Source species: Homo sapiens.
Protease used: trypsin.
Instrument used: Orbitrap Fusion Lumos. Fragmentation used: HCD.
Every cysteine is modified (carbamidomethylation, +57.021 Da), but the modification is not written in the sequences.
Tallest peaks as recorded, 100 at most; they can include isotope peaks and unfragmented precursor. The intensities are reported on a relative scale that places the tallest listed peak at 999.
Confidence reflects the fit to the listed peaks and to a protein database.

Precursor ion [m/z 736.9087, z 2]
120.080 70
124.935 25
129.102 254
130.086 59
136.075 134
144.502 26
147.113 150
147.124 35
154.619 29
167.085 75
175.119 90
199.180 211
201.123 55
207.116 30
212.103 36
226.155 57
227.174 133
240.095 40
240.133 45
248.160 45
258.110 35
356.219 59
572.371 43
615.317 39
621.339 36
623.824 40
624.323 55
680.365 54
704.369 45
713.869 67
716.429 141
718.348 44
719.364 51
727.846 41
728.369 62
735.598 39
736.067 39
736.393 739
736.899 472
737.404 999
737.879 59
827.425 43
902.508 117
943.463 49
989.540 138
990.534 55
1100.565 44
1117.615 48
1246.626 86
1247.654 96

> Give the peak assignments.
147.113  y1+ +K
248.160  y2+ +T
572.371  y5+ +PKV
716.429  y7+ +GS
902.508  y8+ +W
989.540  y9+ +S
623.824  y11++ +EQ
680.365  y12++ +I
227.174  b2+ +II
356.219  b3+ +E
129.102  y1-H2O+
130.086  y1-NH3+
1100.565  y10-NH3+
615.317  y11-NH3++
199.180  a2+
201.123  int. VT
226.155  int. PK
240.095  int. EQ-H2O
258.110  int. EQ
624.323  y11++ isotope

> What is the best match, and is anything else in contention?
- IIEQSWGSPKVTK - 99%